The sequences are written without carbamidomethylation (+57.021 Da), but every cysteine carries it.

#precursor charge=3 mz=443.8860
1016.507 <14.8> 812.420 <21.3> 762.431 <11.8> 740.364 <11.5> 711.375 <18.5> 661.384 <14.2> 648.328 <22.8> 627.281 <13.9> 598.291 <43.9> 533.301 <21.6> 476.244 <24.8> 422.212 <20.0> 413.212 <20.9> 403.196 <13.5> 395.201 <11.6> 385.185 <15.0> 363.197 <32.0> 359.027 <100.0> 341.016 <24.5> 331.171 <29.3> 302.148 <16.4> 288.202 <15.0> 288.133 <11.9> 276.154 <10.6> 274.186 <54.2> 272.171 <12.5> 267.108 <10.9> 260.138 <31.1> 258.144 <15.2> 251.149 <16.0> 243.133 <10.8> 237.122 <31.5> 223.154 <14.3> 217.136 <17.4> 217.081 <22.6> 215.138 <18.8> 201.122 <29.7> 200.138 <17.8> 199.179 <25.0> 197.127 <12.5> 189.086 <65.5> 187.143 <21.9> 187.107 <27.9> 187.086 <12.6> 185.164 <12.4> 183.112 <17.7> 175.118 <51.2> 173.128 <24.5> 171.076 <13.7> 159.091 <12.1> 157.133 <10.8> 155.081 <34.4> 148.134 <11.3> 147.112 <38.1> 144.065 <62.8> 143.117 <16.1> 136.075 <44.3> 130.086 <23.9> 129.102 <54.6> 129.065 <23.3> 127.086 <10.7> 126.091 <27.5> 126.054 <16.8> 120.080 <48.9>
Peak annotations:
147.112 y1
276.154 y2
413.212 y3
598.291 y5
711.375 y6
812.420 y7
1016.507 y9
217.081 b2
129.102 y1-18
130.086 y1-17
258.144 y2-18
395.201 y3-18
189.086 a2
302.148 int(PGF)
403.196 int(TPGF)
120.080 Imm-F
Interpretation: DTPGFTIGQHEK
Chance of being right: 99%
Other contenders: none
Modified residues: none | Chemical formula: C58H88N16O20 | Mass error: +0.1 ppm | Bond coverage: 8 of 11 | Precursor neutral mass: 1328.636 Da

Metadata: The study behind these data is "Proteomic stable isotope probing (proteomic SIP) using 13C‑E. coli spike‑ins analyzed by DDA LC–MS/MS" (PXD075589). Digested with trypsin. Tandem mass spectra were obtained on Orbitrap Fusion by means of HCD fragmentation.